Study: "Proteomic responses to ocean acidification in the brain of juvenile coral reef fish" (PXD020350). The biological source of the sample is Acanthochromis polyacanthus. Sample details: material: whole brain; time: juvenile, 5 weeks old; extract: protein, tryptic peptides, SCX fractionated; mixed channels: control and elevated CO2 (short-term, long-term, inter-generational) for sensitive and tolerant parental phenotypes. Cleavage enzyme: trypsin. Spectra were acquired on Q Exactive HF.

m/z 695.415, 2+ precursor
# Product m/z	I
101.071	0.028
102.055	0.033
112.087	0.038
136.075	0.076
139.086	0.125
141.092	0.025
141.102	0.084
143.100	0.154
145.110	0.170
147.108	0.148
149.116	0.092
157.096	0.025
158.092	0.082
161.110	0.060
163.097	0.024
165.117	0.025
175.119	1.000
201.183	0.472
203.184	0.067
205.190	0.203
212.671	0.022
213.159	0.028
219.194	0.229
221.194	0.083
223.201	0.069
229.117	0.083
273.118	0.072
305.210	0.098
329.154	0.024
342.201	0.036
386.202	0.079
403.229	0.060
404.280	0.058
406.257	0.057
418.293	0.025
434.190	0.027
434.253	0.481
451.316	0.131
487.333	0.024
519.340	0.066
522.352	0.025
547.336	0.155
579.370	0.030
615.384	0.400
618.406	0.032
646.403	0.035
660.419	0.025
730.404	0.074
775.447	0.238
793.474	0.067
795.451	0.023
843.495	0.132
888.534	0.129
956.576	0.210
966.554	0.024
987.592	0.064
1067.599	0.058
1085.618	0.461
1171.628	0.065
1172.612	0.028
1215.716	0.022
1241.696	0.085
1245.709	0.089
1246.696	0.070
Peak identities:
- y1 +R, 175.119
- y3 +LD, 403.229
- y5 +LV, 615.384
- y6 +D, 730.404
- y7 +I, 843.495
- y8 +I, 956.576
- b1 +(itraq8)-E, 434.253
- b2 +I, 547.336
- b3 +I, 660.419
- b4 +D, 775.447
- b5 +L, 888.534
- b6 +V, 987.592
- b8 +LD, 1215.716
- y1-NH3, 158.092
- y2-NH3, 273.118
- y3-NH3, 386.202
- a1, 406.257
- a2, 519.340
- int. LV, 213.159
- int. ID, 229.117
- int. IID, 342.201
- imm. E, 102.055
- imm. R-NH3, 112.087
- whole tag, 305.210
Hits:
- (itraq8)-EIIDLVLDR (prob. 99%)
PTMs: an iTRAQ 8-plex tag on the N-terminus
Elemental formula: C55[13C]7H108N15[15N]O19
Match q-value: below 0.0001
Measured neutral mass: 1388.815 Da